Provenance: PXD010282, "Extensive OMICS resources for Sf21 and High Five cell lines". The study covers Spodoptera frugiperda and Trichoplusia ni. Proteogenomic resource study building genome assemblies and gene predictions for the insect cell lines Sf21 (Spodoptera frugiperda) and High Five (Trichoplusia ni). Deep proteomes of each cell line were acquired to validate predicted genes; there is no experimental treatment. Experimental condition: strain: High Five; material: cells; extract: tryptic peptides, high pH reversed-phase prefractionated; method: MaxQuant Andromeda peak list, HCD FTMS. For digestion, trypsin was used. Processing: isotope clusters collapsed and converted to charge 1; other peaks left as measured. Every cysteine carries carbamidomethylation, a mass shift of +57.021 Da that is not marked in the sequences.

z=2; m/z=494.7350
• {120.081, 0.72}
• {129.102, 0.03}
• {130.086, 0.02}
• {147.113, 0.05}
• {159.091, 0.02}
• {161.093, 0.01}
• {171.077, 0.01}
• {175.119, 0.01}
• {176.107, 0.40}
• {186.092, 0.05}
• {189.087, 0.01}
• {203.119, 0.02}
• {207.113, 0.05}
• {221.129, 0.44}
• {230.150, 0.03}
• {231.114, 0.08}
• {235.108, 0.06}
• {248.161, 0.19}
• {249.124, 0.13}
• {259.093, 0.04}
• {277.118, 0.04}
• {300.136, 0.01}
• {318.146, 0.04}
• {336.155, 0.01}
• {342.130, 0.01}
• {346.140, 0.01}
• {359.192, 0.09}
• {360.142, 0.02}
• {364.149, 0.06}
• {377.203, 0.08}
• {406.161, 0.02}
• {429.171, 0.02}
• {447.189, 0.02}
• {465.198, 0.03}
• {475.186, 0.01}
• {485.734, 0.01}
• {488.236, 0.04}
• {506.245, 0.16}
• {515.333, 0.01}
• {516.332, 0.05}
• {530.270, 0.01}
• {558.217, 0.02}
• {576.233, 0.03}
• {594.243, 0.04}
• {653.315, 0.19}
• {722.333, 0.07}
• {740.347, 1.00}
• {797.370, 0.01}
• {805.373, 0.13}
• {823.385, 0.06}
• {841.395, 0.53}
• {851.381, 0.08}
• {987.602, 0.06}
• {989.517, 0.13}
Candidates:
- FTSFEETK: near certain
Modifications: none; Chemical formula: C45H65N9O16; Calculated monoisotopic mass: 987.4549 Da; Mass error: +0.5 ppm; Backbone bonds with an ion: 7 of 7; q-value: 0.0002; Protein match: EKC/KEOPS complex subunit TPRKB-like (LOC113508099, A0A7E5X2H7); Location: 144-151; Taxon: Trichoplusia ni; Observed mass: 987.455 Da
Peak annotations: Imm-F at 120.081, y1-H2O+ at 129.102, y1-NH3+ at 130.086, y1+ at 147.113, TS-CO internal at 161.093, TS-H2O internal at 171.077, TS internal at 189.087, SF-CO internal at 207.113, a2+ at 221.129, y2-H2O+ at 230.150, b2-H2O+ at 231.114, SF internal at 235.108, y2+ at 248.161, b2+ at 249.124, EE internal at 259.093, FE internal at 277.118, b3-H2O+ at 318.146, b3+ at 336.155, EET-H2O internal at 342.130, SFE-H2O internal at 346.140, y3-H2O+ at 359.192, EET internal at 360.142, SFE internal at 364.149, y3+ at 377.203, FEE internal at 406.161, TSFE internal at 465.198, prec-H2O++ at 485.734, y4-H2O+ at 488.236, y4+ at 506.245, y5+ at 653.315, y6-H2O+ at 722.333, y6+ at 740.347, y7-H2O+ at 823.385, y7+ at 841.395